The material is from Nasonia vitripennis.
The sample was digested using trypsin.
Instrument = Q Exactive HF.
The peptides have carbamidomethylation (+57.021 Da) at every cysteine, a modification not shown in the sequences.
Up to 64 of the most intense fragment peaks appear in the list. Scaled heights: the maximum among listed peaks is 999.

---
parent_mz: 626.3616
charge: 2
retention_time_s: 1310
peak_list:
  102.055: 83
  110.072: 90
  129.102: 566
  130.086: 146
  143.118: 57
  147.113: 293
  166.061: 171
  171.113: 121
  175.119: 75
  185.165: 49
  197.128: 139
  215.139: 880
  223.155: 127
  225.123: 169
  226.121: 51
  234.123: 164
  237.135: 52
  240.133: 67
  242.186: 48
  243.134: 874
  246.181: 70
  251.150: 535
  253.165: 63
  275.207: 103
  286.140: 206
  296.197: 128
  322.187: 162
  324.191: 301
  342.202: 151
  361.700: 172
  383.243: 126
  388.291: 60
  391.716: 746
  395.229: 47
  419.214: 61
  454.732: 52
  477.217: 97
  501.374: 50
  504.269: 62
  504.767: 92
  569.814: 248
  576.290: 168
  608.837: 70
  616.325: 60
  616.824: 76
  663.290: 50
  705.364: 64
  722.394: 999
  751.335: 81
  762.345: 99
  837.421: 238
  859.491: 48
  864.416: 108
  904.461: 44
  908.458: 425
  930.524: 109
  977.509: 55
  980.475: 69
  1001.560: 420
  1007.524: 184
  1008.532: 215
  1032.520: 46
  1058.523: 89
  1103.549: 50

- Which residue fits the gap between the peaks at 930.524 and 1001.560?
  Measured gap 71.036 versus residue mass 71.037: a match to alanine (A).

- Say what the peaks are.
    147.113 y1
  275.207 y2
  388.291 y3
  501.374 y4
  859.491 y7
  930.524 y8
  1001.560 y9
  569.814 y10^2
  251.150 b2
  322.187 b3
  751.335 b7
  864.416 b8
  977.509 b9
  129.102 y1-H2O
  130.086 y1-NH3
  223.155 a2
  342.202 int. DIL
  110.072 imm(H)

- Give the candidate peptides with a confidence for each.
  {"LHAADQDILKK": 0.90}

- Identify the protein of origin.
  Uncharacterized protein (A0A7M7PXX6), residues 23 to 33; the same sequence is also encoded elsewhere (other genes: 1).

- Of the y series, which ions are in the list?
  y1, y2, y3, y4, y7, y8, y9 and y10.

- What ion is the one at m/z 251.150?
  Identity of m/z 251.150: b2 - the first 2 residues (LH), charge 1+.